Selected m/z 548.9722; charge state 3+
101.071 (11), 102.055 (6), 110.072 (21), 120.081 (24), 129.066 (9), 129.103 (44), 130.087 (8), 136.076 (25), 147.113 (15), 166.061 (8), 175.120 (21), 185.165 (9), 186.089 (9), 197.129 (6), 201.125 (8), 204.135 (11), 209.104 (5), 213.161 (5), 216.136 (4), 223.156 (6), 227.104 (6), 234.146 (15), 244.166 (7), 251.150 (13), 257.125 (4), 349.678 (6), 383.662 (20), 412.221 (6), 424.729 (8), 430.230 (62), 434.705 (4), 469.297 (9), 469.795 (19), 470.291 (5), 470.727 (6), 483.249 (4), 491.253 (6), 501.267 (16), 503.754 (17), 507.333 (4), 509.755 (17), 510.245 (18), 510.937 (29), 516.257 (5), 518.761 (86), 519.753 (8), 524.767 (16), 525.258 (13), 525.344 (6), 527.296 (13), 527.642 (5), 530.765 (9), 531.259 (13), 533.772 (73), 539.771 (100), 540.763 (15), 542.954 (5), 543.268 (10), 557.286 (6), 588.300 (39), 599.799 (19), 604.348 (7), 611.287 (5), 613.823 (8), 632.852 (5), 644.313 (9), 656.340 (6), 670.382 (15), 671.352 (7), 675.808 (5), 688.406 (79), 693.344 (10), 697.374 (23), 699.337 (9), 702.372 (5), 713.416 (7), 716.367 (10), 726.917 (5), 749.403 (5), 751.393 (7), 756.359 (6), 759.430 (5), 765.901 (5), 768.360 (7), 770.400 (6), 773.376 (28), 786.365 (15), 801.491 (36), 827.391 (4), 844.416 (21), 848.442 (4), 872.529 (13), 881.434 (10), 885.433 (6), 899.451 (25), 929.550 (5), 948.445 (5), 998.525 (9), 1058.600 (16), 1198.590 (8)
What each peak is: b6 688.406; y4 430.230; y1-H2O 129.103; y6 588.300; b7 801.491; y8 773.376; imm(Y) 136.076; y9 844.416; y5 501.267; y1 147.113; b8 872.529; y2 204.135; imm(Q) 101.071; y7 716.367; y7-NH3 699.337; y1-NH3 130.087; b5 525.344; imm(E) 102.055; y8-NH3 756.359; y4-H2O 412.221; y7-H2O++ 349.678; b9 929.550; AGQ internal 257.125; y9-NH3 827.391; b5-H2O 507.333
Potential peptides: {"KPVISYIAGQSAPEGK": "99%"}
Mods: none | Elemental formula: C74H121N19O23 | Calculated monoisotopic mass: 1643.8883 Da | Bonds covered: 10 of 15 | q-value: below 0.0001 | Stretches of unproven order: K1-S5, P13-E14

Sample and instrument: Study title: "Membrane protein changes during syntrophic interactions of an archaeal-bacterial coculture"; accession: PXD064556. Organisms in this study: Nitratidesulfovibrio vulgaris str. Hildenborough and Methanococcus maripaludis S2. Experimental condition: material: whole cells; medium: CCMA medium, anaerobic, 37 °C; time: stationary phase. Proteins were subjected to digestion with trypsin. MS instrument: Orbitrap Exploris 480 | fragmentation: HCD.